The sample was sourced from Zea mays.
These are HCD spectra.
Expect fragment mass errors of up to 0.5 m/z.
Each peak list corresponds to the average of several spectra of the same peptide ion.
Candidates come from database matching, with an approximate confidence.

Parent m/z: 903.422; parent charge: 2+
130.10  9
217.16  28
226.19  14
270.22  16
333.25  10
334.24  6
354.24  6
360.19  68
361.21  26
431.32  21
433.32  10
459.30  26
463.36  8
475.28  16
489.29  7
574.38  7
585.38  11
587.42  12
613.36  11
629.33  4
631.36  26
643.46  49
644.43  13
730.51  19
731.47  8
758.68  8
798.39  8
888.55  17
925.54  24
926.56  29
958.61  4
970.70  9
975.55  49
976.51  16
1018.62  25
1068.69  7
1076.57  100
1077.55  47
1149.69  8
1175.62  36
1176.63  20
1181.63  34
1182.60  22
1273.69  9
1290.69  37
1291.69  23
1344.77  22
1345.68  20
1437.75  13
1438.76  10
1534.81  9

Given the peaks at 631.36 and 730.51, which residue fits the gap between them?
Spacing 99.15 -> valine (V), residue mass 99.07.

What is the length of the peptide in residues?
Length: 17 residues.

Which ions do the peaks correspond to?
y_4 489.29; y_6 643.46; y_8 888.55; y_9 975.55; y_10 1076.57; y_11 1175.62; y_12 1290.69; y_13 1437.75; y_14 1534.81; b_6 631.36; b_7 730.51; y_1-17 130.10; y_9-17 958.61; y_12-17 1273.69; b_6-18 613.36; y_6 M+1 644.43; b_7 M+1 731.47; y_9 M+1 976.51; y_10 M+1 1077.55; y_11 M+1 1176.63; y_12 M+1 1291.69; y_13 M+1 1438.76

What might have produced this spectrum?
VGDPFDVTSNMGPQVDK
Chance of being right: 0.99

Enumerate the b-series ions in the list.
b6 and b7.

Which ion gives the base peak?
m/z 1076.57 is identified as y_10, representing the last 10 residues (TSNMGPQVDK), charge 1+.

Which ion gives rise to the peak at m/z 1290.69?
Peak m/z 1290.69 -> y_12: the last 12 residues (DVTSNMGPQVDK), charge 1+.

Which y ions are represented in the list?
y4, y6, y8, y9, y10, y11, y12, y13 and y14.